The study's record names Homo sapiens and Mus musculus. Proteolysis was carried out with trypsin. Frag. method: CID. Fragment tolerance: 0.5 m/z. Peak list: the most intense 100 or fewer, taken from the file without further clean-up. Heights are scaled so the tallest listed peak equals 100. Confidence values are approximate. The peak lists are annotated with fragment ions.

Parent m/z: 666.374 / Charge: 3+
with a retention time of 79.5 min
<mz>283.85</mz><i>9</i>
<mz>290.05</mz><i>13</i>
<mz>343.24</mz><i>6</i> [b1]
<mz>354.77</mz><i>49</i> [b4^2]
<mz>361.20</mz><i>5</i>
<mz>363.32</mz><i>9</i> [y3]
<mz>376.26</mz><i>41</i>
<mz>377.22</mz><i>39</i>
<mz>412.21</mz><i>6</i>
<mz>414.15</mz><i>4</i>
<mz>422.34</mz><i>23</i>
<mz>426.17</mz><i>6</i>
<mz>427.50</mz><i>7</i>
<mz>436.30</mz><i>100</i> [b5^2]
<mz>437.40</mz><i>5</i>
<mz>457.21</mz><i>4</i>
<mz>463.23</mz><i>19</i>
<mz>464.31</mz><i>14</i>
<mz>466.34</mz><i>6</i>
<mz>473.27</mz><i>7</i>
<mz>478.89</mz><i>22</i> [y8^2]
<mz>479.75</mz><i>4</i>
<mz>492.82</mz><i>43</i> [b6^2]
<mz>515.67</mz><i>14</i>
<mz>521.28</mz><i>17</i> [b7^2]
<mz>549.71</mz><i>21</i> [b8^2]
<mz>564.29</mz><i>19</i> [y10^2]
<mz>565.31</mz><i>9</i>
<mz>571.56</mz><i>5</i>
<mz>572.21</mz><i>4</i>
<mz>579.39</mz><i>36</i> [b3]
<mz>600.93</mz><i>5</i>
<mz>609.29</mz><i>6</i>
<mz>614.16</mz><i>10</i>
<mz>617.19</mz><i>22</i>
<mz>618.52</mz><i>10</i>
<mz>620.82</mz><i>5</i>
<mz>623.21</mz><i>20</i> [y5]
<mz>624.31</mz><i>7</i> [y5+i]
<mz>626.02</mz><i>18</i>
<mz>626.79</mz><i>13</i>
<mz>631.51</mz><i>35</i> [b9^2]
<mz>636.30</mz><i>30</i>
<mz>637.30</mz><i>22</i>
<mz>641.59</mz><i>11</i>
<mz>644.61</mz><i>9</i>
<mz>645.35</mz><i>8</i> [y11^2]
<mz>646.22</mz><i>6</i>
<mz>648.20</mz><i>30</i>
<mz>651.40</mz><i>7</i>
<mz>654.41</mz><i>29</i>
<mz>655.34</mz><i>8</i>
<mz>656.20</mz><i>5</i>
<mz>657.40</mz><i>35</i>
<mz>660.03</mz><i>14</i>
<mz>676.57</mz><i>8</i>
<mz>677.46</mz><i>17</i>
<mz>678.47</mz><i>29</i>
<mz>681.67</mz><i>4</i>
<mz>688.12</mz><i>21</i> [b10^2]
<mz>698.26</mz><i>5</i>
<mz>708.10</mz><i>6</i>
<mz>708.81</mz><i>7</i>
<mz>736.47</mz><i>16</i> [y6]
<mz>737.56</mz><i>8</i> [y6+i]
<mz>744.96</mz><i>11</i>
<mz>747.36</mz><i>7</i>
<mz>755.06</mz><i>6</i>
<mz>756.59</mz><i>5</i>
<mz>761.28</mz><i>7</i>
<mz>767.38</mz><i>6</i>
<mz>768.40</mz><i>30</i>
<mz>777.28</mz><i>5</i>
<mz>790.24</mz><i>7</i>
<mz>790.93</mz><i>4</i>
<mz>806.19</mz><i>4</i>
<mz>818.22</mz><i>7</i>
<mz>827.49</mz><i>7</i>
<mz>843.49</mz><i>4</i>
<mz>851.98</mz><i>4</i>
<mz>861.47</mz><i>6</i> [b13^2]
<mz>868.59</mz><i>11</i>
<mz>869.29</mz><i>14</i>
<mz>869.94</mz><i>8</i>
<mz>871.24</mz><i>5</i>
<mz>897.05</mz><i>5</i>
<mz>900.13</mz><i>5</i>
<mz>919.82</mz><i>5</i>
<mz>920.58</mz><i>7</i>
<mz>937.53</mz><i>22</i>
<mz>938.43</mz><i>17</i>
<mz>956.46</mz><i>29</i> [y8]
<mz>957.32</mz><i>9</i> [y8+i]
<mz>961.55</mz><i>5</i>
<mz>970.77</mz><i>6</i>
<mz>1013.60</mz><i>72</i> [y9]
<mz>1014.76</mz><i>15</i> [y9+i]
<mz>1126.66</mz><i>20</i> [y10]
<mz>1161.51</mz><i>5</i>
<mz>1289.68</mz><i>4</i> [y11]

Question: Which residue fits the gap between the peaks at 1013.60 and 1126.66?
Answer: The residue matching the gap of 113.06 is leucine or isoleucine (L/I), residue mass 113.08.

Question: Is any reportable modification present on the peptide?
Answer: Yes. Present: a TMT 6/10/11-plex tag on the N-terminus.

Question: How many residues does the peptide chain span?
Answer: Residues: 15.

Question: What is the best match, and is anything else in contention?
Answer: (tmt)-IVHEYIGGYIFLSTR
Probability correct: 99%

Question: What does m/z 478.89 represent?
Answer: It is y8^2 at m/z 478.89: the last 8 residues (GYIFLSTR), charge 2+.

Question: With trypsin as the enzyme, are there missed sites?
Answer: It has none.

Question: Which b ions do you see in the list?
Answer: b1, b3, b4, b5, b6, b7, b8, b9, b10 and b13.